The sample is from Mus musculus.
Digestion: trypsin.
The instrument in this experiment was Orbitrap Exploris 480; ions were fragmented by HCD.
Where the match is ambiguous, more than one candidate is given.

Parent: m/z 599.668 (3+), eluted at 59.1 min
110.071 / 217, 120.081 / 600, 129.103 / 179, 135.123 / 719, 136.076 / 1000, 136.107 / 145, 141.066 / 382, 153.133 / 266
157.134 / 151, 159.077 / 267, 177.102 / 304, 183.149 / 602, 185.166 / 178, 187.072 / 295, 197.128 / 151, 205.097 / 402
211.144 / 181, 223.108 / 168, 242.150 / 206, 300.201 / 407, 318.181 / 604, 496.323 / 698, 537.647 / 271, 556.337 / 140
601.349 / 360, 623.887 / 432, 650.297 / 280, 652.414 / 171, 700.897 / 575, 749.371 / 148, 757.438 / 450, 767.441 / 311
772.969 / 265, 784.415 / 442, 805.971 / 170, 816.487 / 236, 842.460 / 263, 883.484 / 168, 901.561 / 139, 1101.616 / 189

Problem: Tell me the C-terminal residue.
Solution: Lysine (K).

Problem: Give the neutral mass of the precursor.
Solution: Evaluating 3 × (m/z − 1.00728) gives 1795.982 Da.

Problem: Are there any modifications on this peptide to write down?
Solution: Yes: a heavy SILAC label on K10 and a heavy SILAC label on K17.

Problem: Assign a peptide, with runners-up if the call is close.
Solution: ADPLGLEAEK(+6.02)DGVPVFK(+6.02) (confident)

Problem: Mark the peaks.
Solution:
| m/z | ion |
|---|---|
| 153.133 | y1 |
| 300.201 | y2 |
| 496.323 | y4 |
| 652.414 | y6 |
| 767.441 | y7 |
| 901.561 | y8 |
| 700.897 | y13++ |
| 757.438 | y14++ |
| 805.971 | y15++ |
| 537.647 | y15+++ |
| 187.072 | b2 |
| 135.123 | y1-H2O |
| 136.107 | y1-NH3 |
| 159.077 | a2 |
| 120.081 | immonium F |